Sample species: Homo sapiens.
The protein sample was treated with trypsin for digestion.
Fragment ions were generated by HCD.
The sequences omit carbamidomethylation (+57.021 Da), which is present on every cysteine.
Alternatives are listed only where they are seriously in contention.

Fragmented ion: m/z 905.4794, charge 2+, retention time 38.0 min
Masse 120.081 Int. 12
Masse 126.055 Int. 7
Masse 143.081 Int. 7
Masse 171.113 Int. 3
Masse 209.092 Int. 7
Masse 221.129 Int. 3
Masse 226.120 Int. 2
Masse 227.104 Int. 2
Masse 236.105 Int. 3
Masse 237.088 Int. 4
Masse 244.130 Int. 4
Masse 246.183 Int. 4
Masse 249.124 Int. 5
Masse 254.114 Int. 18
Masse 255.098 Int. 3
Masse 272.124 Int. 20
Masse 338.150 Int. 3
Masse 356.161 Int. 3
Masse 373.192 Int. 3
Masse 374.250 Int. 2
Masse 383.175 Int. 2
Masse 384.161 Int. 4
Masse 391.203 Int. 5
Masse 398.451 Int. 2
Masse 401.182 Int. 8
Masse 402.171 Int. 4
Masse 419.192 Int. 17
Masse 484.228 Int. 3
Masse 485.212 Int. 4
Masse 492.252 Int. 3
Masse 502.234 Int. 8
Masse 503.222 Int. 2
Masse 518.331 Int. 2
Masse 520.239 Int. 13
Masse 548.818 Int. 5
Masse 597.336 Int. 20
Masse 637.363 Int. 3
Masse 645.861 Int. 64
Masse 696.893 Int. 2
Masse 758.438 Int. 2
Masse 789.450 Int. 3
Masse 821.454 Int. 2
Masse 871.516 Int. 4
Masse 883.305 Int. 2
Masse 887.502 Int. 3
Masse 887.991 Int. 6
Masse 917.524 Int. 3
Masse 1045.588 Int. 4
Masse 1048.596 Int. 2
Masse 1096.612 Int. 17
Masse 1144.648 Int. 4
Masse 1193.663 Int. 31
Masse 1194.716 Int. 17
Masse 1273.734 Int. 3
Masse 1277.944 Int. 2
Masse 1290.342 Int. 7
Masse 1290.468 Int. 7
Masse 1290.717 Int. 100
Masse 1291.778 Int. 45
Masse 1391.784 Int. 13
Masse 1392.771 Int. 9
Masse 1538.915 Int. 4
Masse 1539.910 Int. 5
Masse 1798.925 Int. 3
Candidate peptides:
1. (ac)-QTFTPPPQLQQQQVK: 0.99
Calculated monoisotopic mass: 1808.9421 Da
Backbone bonds with an ion: 6 of 14
Measured neutral mass: 1808.944 Da
Peak identities: 246.18 -> y_2, 1096.61 -> y_9, 1193.66 -> y_10, 597.34 -> y_10^2+, 1290.72 -> y_11, 645.86 -> y_11^2+, 272.12 -> b_2, 419.19 -> b_3, 520.24 -> b_4, 254.11 -> b_2-18, 255.10 -> b_2-17, 401.18 -> b_3-18, 502.23 -> b_4-18, 143.08 -> a_1, 244.13 -> a_2, 221.13 -> int. TF-28, 226.12 -> int. PQ, 249.12 -> int. TF, 120.08 -> imm(F)